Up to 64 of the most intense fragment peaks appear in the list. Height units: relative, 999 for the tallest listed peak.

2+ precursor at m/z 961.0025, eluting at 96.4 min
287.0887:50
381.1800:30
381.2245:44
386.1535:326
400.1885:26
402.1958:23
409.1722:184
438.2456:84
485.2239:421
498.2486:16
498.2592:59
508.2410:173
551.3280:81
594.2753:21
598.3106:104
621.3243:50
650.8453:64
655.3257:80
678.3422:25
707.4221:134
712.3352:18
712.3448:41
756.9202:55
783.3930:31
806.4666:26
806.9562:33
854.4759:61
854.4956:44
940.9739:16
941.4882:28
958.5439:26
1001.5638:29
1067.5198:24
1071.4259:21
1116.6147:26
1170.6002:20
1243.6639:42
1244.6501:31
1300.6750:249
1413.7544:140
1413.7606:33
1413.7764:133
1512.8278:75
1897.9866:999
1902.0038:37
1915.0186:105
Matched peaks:
* 381.22 = y3
* 409.17 = b4
* 438.25 = y4
* 508.24 = b5
* 551.33 = y5
* 621.32 = b6
* 650.85 = y13++
* 678.34 = b7
* 707.42 = y7
* 756.92 = y15++
* 806.47 = y16++
* 854.50 = y8
* 1001.56 = y9
* 1067.52 = b11
* 1243.66 = y12
* 1300.68 = y13
* 1413.76 = y14
* 1512.83 = y15
Proposed peptides:
- ASEVVIGGANFFGVLGHPK + a sodium ion in place of a proton (+21.982 Da) (site open), 0.90
Neutral mass: 1919.990 Da

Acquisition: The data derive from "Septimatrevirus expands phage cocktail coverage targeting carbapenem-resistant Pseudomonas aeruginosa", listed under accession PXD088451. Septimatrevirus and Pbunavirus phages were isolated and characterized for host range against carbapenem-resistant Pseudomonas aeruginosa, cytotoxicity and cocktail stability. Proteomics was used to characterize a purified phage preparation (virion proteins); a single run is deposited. Digestion enzyme: trypsin. The data come from timsTOF HT.